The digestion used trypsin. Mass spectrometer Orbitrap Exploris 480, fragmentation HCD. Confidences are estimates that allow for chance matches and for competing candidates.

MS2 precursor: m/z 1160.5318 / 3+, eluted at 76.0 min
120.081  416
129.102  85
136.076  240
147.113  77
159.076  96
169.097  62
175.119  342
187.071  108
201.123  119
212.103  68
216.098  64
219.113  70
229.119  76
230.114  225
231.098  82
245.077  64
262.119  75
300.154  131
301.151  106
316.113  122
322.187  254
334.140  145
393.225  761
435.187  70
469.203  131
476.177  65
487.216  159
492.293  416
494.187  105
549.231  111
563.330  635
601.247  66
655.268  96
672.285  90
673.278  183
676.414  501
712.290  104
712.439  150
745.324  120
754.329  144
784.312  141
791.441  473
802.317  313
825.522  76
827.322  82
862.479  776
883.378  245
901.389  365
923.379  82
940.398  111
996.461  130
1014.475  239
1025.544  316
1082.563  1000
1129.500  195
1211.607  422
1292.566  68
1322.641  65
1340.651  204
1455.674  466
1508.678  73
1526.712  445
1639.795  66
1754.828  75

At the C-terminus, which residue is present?
R (arginine).

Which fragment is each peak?
y1 (175.119), y2 (322.187), y3 (393.225), y4 (492.293), y5 (563.330), y6 (676.414), y7 (791.441), y8 (862.479), y9 (1025.544), y10 (1082.563), y11 (1211.607), y12 (1340.651), y13 (1455.674), y14 (1526.712), y15 (1639.795), y16 (1754.828), b2 (159.076), b3 (230.114), b4 (301.151), b6 (487.216), b8 (673.278), b9 (802.317), b10 (901.389), b11 (1014.475), b12 (1129.500), b13 (1292.566), y12-H2O (1322.641), b3-H2O (212.103), b6-H2O (469.203), b8-H2O (655.268), b9-H2O (784.312), b10-H2O (883.378), b11-H2O (996.461), int(GE) (187.071), int(EV-CO) (201.123), int(NT) (216.098), int(FA) (219.113), int(EV) (229.119), int(DE) (245.077), int(ADI) (300.154), int(EGE) (316.113), int(FAD) (334.140), int(TFAD) (435.187), int(DYNT) (494.187), imm F (120.081), imm Y (136.076)

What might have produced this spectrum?
SAAAGEGEEVIDYNTFADIADEEGYADIAVAFR
Match probability: 99%
Runners-up: none